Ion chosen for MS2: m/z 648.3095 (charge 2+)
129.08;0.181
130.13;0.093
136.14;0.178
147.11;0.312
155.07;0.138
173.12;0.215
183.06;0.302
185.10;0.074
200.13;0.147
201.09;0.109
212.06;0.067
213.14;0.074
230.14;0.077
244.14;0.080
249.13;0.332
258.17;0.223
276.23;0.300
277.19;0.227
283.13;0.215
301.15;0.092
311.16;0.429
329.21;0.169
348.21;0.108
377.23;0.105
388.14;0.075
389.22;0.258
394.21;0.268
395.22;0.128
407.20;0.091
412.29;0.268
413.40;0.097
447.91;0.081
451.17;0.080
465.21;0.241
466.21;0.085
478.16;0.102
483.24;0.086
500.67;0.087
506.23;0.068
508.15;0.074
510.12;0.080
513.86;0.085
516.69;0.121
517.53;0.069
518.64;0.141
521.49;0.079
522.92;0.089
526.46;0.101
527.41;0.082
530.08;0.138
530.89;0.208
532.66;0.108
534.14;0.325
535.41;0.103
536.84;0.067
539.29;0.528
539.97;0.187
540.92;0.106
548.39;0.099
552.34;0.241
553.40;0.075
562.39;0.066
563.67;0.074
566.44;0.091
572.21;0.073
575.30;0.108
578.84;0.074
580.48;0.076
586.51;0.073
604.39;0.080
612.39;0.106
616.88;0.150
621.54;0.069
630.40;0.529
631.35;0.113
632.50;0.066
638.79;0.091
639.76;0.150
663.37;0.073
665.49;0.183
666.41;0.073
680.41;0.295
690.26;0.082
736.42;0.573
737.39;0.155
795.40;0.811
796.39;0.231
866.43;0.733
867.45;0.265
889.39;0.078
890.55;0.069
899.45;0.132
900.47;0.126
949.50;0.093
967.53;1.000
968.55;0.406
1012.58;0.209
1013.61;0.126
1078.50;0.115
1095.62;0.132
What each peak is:
mz,ion
147.11,y1+
276.23,y2+
389.22,y3+
552.34,y4+
680.41,y5+
795.40,y6+
866.43,y7+
967.53,y8+
1095.62,y9+
548.39,y9++
201.09,b2+
329.21,b3+
129.08,y1-H2O+
258.17,y2-H2O+
663.37,y5-NH3+
949.50,y8-H2O+
1078.50,y9-NH3+
183.06,b2-H2O+
311.16,b3-H2O+
412.29,b4-H2O+
483.24,b5-H2O+
889.39,b8-H2O+
173.12,a2+
301.15,a3+
136.14,immonium Y
413.40,b4-H2O+ M+1
553.40,y4+ M+1
796.39,y6+ M+1
867.45,y7+ M+1
968.55,y8+ M+1
Sequence: EAQTADQYIEK, probability 0.99
PTMs: none
Formula: C55H86N14O22
Theoretical neutral mass: 1294.6041 Da
Precursor error: +0.3 ppm
Explained intensity: 45%
Bonds covered: 9 of 10
Protein match: Small GTP-binding protein (Ccel_1053, B8I9F3)
Residues: 784-794
Species: Ruminiclostridium cellulolyticum
Neutral mass: 1294.604 Da
Order taken from the database: E1-A2

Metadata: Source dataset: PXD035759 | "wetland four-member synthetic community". Sample conditions: organism: Ruminiclostridium cellulolyticum + Desulfovibrio vulgaris + Methanospirillum hungatei + Methanosaeta concilii; strain: H10 + Hildenborough + JF-1 + GP6; material: cells (quad-culture cell pellet); medium: modified VM medium with 10 g/L cellulose. Proteolysis was carried out with trypsin. How were the spectra acquired? On LTQ Orbitrap Elite, using HCD. Fragments were measured at unit resolution, so match them within 0.5 m/z.